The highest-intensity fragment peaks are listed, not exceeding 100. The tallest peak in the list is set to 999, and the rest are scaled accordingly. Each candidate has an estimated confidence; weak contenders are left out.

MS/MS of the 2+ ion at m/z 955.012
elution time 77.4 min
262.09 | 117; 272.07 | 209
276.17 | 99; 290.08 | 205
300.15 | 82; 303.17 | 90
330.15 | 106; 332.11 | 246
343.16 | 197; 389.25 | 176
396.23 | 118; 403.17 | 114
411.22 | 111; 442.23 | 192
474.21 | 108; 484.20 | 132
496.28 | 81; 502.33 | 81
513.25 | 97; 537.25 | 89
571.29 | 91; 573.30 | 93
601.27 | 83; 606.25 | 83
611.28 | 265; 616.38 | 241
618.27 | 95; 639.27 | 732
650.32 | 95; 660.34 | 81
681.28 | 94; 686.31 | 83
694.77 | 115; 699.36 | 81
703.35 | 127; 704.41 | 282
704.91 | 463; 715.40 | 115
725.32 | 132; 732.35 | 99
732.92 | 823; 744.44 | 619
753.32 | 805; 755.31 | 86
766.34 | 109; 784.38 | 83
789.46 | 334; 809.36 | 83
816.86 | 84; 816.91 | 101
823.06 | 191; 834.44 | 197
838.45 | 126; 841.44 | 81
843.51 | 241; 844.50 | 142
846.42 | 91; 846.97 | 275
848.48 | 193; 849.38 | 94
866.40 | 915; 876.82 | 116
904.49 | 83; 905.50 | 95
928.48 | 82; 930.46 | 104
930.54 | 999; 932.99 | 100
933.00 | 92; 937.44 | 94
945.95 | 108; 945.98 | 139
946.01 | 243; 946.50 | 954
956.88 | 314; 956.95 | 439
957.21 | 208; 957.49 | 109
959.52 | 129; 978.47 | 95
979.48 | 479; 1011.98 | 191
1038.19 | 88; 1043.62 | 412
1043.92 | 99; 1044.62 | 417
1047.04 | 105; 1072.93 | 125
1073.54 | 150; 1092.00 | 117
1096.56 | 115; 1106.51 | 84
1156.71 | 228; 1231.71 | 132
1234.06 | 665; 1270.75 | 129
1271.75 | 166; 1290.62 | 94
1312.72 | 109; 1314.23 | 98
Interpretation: TDDLGHNLLSVQNLLTR [almost certain, 99%]
Molecular formula: C81H137N25O28
Calculated monoisotopic mass: 1908.0065 Da
Bonds covered: 15 of 16
Observed mass: 1908.009 Da
Residues whose order the peaks leave open: T16-R17
Annotation:
mz,ion
276.17,y2
389.25,y3
502.33,y4
616.38,y5
744.44,y6
843.51,y7
930.54,y8
1043.62,y9
1156.71,y10
1270.75,y11
704.41,y12 2+
732.92,y13 2+
789.46,y14 2+
846.97,y15 2+
904.49,y16 2+
332.11,b3
639.27,b6
753.32,b7
866.40,b8
979.48,b9
838.45,y15-NH3 2+
484.20,b5-H2O
849.38,b8-NH3
611.28,a6
725.32,a7
946.01,precursor-H2O 2+
946.50,precursor-NH3 2+
704.91,y12 2+ isotope
1271.75,y11 isotope
Probably mixed in: NDIVFNVQFDEFVHGK/2 at m/z 954.47, with b3 343.16, b4 442.23, b6 703.35, y8 978.47

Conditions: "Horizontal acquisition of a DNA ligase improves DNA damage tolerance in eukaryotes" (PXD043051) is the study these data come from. The sample was obtained from Adineta vaga. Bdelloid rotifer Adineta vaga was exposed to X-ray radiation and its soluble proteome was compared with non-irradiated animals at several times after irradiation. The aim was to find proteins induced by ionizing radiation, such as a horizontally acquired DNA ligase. Conditions of this sample: material: whole animal soluble protein extract. Peptides were generated by digestion with trypsin. For these measurements the instrument was timsTOF Pro.